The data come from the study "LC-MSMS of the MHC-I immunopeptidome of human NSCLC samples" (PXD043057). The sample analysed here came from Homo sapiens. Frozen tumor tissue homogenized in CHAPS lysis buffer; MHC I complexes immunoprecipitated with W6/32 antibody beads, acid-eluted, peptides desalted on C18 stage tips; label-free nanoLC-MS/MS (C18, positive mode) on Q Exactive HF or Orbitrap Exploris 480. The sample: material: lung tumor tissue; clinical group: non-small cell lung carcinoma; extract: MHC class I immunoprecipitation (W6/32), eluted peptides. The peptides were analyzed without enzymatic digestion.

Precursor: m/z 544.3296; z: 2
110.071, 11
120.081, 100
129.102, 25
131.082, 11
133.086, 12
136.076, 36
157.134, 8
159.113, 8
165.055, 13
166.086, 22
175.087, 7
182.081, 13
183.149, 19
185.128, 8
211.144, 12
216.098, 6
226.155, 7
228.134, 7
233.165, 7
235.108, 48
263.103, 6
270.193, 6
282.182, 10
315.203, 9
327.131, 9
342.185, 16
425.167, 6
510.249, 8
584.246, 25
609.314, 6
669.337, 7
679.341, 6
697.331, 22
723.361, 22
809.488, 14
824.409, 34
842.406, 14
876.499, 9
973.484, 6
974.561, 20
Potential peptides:
- LPDNLKKLF, medium, 80%
- IPNDKKILF, very low, 10%
Different peptides fit this precursor.
Observed mass: 1086.645 Da
Fragment assignments (top candidate): 166.086 y_1, 974.561 y_8, 211.144 b_2, 809.488 b_7, 183.149 a_2, 327.131 int PDN, 120.081 Imm-F